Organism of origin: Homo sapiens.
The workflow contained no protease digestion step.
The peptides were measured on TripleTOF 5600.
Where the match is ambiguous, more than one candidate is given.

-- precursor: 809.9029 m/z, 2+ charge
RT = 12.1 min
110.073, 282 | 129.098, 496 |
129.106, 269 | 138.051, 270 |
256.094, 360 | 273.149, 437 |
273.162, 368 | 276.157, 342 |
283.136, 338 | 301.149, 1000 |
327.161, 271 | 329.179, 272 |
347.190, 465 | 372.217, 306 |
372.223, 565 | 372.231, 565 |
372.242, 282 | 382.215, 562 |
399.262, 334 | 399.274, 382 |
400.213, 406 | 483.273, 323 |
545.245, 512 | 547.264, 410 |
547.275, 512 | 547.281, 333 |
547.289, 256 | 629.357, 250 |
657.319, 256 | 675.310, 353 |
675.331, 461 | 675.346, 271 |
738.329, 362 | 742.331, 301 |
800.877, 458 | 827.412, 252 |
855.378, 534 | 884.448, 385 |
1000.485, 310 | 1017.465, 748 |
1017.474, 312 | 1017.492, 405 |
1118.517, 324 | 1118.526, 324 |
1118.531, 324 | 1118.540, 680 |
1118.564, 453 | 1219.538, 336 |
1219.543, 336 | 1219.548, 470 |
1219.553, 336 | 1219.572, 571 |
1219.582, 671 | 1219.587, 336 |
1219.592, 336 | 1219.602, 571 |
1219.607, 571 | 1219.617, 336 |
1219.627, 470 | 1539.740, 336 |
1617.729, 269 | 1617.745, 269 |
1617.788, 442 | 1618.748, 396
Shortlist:
- VGSGVTTDQVQAEAKE (prob. 99%)
Modifications: none | Molecular formula: C66H111N19O28 | Calculated mass: 1617.7846 Da | Mass error: +4.1 ppm | Share of listed intensity explained: 33% | Bonds covered: 8 of 15 | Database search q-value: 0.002 | Measured neutral mass: 1617.791 Da
Fragment matches: 276.157 -> y2, 347.190 -> y3, 547.275 -> y5, 675.331 -> y6, 1017.492 -> y9, 1118.531 -> y10, 1219.582 -> y11, 301.149 -> b4, 400.213 -> b5, 329.179 -> y3-H2O, 657.319 -> y6-H2O, 884.448 -> y8-H2O, 1000.485 -> y9-NH3, 283.136 -> b4-H2O, 382.215 -> b5-H2O, 483.273 -> b6-H2O, 827.412 -> b9-H2O, 129.106 -> a2, 372.223 -> a5, 800.877 -> precursor-H2O++